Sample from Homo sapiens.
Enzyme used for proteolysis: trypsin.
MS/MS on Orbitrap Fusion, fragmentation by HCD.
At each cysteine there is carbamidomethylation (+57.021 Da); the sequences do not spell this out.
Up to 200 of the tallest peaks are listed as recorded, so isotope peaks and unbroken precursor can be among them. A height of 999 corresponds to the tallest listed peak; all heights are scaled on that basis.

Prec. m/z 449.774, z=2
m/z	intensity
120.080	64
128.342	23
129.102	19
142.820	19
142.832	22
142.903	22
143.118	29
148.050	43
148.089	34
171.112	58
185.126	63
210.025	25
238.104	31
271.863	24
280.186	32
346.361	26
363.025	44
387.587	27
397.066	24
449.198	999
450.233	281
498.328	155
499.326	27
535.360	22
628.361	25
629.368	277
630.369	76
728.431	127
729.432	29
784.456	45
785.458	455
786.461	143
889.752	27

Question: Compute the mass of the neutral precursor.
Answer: It is 897.533 Da, since (m/z − 1.00728) × 2 gives that value.

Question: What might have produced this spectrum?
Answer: IGVMSLIR(+10.01)
Certainty: secure

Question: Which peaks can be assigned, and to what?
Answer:
a2 143.118
b2 171.112
y1 185.126
y4 498.328
y4 iso1 499.326
y5 629.368
y5 iso1 630.369
y6 728.431
y6 iso1 729.432
y7 785.458
y7 iso1 786.461